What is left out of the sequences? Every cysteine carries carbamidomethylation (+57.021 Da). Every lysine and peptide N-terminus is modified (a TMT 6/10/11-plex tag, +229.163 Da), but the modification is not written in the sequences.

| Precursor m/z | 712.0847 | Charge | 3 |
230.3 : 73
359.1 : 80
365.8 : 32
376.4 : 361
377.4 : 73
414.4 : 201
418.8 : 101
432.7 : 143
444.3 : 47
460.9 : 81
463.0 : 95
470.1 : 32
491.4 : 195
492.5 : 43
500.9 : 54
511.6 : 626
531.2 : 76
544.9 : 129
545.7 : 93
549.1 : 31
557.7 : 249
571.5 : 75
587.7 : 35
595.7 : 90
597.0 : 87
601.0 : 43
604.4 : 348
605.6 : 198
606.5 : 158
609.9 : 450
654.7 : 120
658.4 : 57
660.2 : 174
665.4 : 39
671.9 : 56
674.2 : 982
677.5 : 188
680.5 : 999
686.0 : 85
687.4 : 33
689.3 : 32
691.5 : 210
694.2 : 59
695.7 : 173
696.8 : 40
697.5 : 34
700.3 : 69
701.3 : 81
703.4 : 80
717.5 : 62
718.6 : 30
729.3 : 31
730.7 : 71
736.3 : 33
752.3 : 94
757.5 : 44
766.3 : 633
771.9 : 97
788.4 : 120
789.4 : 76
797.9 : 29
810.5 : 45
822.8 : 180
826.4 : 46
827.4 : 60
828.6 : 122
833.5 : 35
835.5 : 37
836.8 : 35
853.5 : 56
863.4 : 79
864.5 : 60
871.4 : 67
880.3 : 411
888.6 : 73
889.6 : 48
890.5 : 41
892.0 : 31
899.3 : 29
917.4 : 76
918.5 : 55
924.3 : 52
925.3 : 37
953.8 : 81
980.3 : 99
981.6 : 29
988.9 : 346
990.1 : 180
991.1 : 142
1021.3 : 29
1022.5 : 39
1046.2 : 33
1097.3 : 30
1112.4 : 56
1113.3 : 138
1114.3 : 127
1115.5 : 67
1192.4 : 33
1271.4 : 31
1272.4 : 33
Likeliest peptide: EKFPQEEAIIDK (near certain, 99%)
Calculated monoisotopic mass: 2133.2290 Da
Precursor error: +1.5 ppm
Bond coverage: 8 of 11
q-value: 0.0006
Source protein: All-trans-retinol 13,14-reductase (RETSAT, Q6NUM9)
Species: Homo sapiens
Stretches of unproven order: K2-F3, P4-Q5
Peak labels: 376.4 -> y1, 377.4 -> y1 13C, 432.7 -> b3²⁺, 491.4 -> y2, 492.5 -> y2 13C, 544.9 -> b5²⁺, 604.4 -> y3, 674.2 -> b7²⁺, 717.5 -> y4, 718.6 -> y4 13C, 766.3 -> b9²⁺, 788.4 -> y5, 789.4 -> y5 13C, 822.8 -> b10²⁺, 880.3 -> b11²⁺, 888.6 -> y11²⁺

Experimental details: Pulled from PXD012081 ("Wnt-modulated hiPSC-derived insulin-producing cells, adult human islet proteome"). Sample species: Homo sapiens. Conditions of this sample: run type: fraction series; material: hiPSC-derived pancreatic endocrine cells and adult pancreatic islets (mixed in TMT pool); extract: basic pH reversed-phase peptide fraction. The proteins underwent trypsin digestion. Tandem mass spectra were obtained on Orbitrap Fusion by means of CID fragmentation. Fragment tolerance: 0.5 m/z.